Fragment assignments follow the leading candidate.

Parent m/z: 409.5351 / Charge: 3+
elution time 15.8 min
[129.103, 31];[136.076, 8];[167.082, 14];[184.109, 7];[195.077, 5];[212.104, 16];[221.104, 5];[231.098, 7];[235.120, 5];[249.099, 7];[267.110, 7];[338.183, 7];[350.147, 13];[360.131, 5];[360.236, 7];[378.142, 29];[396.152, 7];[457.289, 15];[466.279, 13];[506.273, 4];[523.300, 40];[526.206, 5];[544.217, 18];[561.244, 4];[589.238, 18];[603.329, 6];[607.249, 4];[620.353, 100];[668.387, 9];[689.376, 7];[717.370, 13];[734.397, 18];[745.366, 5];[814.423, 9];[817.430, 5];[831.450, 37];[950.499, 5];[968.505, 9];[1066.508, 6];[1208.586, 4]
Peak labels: 620.353 (y5); 523.300 (y4); 831.450 (y7); 378.142 (b3-H2O); 734.397 (y6); 589.238 (b5-H2O); 212.104 (PN internal); 466.279 (y3); 717.370 (y6-NH3); 968.505 (y8); 814.423 (y7-NH3); 136.076 (Imm-Y); 338.183 (y2); 267.110 (EH internal); 184.109 (PN-CO internal); 249.099 (EH-H2O internal); 396.152 (b3); 231.098 (a2); 603.329 (y5-NH3); 235.120 (HP internal); 607.249 (b5); 506.273 (y4-NH3)
Peptide call: EEHPNPGKRY (99%)
Formula: C53H79N17O17; Calculated monoisotopic mass: 1225.5840 Da; Bonds covered: 7 of 9; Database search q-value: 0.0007; Source protein: E3 ubiquitin-protein ligase DTX3L (DTX3L, Q8TDB6); Organism: Homo sapiens

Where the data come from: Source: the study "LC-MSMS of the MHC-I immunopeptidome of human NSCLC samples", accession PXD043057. Species of origin: Homo sapiens. Experimental condition: material: lung tumor tissue; clinical group: non-small cell lung carcinoma; extract: MHC class I immunoprecipitation (W6/32), eluted peptides. The spectra come from peptides that were not subjected to protease digestion. MS used: orbitrap.